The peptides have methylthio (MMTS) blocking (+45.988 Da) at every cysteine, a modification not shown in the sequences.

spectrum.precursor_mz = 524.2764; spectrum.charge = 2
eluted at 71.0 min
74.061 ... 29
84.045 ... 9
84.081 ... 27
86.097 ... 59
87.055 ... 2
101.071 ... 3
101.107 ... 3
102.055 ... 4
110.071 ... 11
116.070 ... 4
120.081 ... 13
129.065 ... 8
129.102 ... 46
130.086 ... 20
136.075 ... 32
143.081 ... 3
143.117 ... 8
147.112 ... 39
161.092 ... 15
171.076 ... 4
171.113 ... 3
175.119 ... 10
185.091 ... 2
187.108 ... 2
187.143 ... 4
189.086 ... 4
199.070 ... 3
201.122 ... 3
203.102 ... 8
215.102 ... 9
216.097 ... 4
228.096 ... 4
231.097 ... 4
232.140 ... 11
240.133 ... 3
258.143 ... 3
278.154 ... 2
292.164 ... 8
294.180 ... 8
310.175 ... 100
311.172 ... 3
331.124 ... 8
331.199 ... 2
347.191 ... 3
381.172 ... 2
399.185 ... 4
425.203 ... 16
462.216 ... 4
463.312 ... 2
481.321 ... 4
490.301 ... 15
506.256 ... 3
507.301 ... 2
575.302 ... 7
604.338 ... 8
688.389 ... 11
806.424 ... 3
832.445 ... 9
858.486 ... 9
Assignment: TNDINPVFK [99%]
PTMs: none
Chemical formula: C47H74N12O15
Error: -1.3 ppm
Share of listed intensity explained: 44%
Protein match: Exocyst complex component SEC3 (SEC3, P33332)
Location: 912-920
Species: Saccharomyces cerevisiae
Measured neutral mass: 1046.538 Da
Fragment ions: 74.061: a1, 84.081: immonium K-NH3, 86.097: immonium L/I, 87.055: immonium N, 101.107: immonium K, 120.081: immonium F, 129.102: y1-H2O, 130.086: y1-NH3, 147.112: y1, 199.070: b2-NH3, 216.097: b2, 294.180: y2, 311.172: int. NPV, 331.124: b3, 490.301: y4, 604.338: y5
Looks chimeric with: TSGLIIDAEK/2 at m/z 523.79, with 189.086: b2, 347.191: y3, 462.216: y4, 575.302: y5, 688.389: y6, 858.486: y8

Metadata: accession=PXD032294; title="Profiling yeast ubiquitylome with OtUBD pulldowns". The origin of the sample is Saccharomyces cerevisiae. The study tests an affinity resin built from a high-affinity ubiquitin-binding domain (OtUBD) for enriching ubiquitylated proteins from budding yeast lysates. One experiment compares OtUBD resin with a control resin under native and denaturing lysis. A second compares OtUBD-enriched ubiquitylomes of wild-type yeast with E3 ligase deletion strains (bre1Δ, pib1Δ) by label-free quantitation. Conditions of this sample: material: whole cell lysate, affinity pulldown eluate; medium: YPD; time: mid-exponential phase. Digest: trypsin. The instrument in this experiment was Q Exactive.